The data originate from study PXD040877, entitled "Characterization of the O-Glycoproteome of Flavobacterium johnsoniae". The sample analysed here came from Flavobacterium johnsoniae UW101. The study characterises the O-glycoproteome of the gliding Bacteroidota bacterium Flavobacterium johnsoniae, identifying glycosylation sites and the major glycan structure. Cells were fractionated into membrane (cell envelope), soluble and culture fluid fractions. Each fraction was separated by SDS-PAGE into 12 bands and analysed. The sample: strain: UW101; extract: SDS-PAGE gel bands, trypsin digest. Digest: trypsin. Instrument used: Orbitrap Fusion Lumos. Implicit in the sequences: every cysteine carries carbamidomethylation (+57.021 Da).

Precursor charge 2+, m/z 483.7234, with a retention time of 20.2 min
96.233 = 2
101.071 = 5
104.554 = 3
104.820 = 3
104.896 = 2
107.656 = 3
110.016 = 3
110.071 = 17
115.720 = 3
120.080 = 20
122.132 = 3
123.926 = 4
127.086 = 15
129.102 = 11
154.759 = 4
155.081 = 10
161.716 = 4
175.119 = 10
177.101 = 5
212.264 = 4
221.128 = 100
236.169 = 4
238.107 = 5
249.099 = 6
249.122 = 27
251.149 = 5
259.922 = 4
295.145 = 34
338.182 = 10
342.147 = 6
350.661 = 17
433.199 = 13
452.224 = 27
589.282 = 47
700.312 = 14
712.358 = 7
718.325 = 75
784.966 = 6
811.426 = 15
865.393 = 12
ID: TFEHNYR
Assignment confidence: near certain, 99%
Mods: none; Elemental formula: C43H59N13O13; Calculated monoisotopic mass: 965.4355 Da; Bonds covered: 6 of 6; Protein: YobI-like P-loop NTPase domain-containing protein (Fjoh_3146, A5FF60); Position in protein: 100-106; Taxon: Flavobacterium johnsoniae; Residues the ladder does not order: none
Peak assignments: 110.071 = imm H, 120.080 = imm F, 175.119 = y1+, 221.128 = a2+, 249.122 = b2+, 295.145 = y4++, 338.182 = y2+, 350.661 = y5-H2O++, 433.199 = y6++, 452.224 = y3+, 589.282 = y4+, 700.312 = y5-H2O+, 718.325 = y5+, 865.393 = y6+